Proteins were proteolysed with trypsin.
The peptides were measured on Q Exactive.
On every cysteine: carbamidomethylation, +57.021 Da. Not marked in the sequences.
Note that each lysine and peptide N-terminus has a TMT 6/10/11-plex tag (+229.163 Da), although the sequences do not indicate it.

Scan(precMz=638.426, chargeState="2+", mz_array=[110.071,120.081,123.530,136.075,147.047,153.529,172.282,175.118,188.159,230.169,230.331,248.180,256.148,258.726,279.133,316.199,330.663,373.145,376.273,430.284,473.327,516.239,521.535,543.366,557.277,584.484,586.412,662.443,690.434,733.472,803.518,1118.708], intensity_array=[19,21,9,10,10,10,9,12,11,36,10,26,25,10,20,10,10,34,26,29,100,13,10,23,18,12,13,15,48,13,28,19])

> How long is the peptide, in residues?
Residue count: 7.

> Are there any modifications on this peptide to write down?
No modification to report.

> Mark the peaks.
376.27 -> y1 +K; 473.33 -> y2 +P; 586.41 -> y3 +I; 733.47 -> y4 +F; 430.28 -> b2 +SI; 543.37 -> b3 +L; 690.43 -> b4 +F; 803.52 -> b5 +I; 662.44 -> a4; 120.08 -> imm(F); 230.17 -> tag ion

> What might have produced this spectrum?
SILFIPK - confident

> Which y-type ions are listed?
y1, y2, y3 and y4.

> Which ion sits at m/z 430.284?
At m/z 430.284 the ion is b2, which denotes the first 2 residues (SI), charge 1+.

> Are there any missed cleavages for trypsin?
Missed sites: 0.